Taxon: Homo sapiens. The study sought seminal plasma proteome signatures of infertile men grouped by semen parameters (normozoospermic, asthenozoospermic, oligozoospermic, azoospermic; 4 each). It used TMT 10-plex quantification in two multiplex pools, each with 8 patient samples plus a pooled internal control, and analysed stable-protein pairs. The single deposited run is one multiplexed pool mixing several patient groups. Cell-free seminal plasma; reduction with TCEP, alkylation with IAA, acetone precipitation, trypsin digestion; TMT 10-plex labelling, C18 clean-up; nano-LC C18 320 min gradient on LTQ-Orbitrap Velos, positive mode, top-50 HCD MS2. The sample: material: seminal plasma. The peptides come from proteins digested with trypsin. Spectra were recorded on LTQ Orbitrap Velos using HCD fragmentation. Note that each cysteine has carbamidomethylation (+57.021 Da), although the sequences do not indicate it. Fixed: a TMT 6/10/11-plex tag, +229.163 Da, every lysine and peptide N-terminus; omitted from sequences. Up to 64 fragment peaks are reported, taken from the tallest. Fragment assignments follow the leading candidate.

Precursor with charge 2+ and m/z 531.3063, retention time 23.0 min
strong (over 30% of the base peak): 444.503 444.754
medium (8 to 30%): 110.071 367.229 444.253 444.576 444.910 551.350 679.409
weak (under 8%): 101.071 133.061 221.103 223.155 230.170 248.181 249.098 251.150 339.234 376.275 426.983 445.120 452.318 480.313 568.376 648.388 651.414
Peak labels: 133.061 y1+; 367.229 b1+; 480.313 b2+; 551.350 b3+; 679.409 b4+; 339.234 a1+; 452.318 a2+; 651.414 a4+; 101.071 immonium Q; 110.071 immonium H; 230.170 cleaved tag
Likeliest peptide: HLAQHLN [0.65]